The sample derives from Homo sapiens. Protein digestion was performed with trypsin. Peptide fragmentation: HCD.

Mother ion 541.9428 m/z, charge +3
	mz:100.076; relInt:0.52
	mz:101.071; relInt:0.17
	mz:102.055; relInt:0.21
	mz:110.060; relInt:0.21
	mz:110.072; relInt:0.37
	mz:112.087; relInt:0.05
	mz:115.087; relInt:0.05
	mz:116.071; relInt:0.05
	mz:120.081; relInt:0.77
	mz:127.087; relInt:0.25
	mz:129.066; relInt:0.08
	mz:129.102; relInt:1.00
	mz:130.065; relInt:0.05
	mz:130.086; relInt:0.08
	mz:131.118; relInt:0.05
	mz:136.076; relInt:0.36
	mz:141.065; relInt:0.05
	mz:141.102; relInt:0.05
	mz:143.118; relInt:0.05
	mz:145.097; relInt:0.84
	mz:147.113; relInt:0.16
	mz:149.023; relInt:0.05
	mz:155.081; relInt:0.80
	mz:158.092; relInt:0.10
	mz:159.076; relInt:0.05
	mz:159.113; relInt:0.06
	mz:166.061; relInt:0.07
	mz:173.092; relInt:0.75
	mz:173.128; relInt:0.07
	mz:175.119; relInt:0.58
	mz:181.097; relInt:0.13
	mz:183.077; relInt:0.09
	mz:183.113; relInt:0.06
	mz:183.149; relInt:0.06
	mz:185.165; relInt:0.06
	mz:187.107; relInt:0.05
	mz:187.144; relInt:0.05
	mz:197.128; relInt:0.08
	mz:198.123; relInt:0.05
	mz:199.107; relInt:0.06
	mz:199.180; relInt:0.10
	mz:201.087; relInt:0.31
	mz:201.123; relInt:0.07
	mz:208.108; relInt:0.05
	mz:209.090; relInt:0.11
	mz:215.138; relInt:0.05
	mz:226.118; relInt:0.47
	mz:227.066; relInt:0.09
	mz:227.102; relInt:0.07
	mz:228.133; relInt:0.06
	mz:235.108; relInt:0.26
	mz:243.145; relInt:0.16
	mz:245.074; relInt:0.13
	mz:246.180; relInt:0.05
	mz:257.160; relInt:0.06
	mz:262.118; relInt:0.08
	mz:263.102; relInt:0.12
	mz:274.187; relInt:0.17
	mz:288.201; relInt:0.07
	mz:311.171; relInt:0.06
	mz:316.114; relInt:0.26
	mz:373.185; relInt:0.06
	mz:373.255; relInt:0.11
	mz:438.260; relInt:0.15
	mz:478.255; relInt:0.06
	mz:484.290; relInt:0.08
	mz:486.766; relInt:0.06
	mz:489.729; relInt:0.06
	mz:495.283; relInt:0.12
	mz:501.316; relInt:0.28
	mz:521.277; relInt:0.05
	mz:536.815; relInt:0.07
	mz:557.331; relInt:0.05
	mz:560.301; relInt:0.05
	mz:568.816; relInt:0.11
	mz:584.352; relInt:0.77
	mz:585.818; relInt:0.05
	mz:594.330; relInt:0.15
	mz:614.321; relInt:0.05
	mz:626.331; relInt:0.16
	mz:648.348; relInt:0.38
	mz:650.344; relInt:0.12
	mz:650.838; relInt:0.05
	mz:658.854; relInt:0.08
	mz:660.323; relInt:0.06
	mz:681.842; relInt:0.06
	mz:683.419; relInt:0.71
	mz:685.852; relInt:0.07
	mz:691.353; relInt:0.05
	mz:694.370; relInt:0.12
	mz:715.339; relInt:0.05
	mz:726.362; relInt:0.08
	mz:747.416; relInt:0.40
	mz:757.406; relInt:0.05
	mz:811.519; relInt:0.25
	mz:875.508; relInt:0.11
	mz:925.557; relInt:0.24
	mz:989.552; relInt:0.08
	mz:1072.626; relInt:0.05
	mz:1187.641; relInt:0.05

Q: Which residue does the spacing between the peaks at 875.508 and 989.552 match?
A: A gap of 114.044 fits asparagine (N), residue mass 114.043.

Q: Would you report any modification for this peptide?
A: Yes. To report: oxidation on M10.

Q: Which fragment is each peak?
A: 175.119 -> y1 +R; 274.187 -> y2 +V; 373.255 -> y3 +V; 501.316 -> y4 +Q; 648.348 -> y5 +M[+15.9949]; 747.416 -> y6 +V; 875.508 -> y7 +K; 438.260 -> y7++; 989.552 -> y8 +N; 495.283 -> y8++; 568.816 -> y9++ +F; 626.331 -> y10++ +D; 726.362 -> y12++ +AE; 173.092 -> b2 +AT; 158.092 -> y1-NH3; 257.160 -> y2-NH3; 484.290 -> y4-NH3; 584.352 -> y5-CH4SO; 683.419 -> y6-CH4SO; 811.519 -> y7-CH4SO; 925.557 -> y8-CH4SO; 486.766 -> y8-NH3++; 1072.626 -> y9-CH4SO; 536.815 -> y9-CH4SO++; 560.301 -> y9-NH3++; 594.330 -> y10-CH4SO++; 681.842 -> y11-H2O++; 694.370 -> y12-CH4SO++; 155.081 -> b2-H2O; 226.118 -> b3-H2O; 145.097 -> a2; 316.114 -> internal AED; 101.071 -> imm(Q); 102.055 -> imm(E); 112.087 -> imm(R-NH3); 120.081 -> imm(F)

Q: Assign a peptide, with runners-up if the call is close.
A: ATAEDFNKVM[+15.9949]QVVR
Confidence: near certain, 99%

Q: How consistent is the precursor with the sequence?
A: Calc. m/z 541.9435, error -1.3 ppm.

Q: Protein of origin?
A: Engulfment and cell motility protein 2 (ELMO2, Q96JJ3), residues 465 to 478.

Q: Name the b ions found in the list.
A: b2.

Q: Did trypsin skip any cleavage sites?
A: 1, located after K8.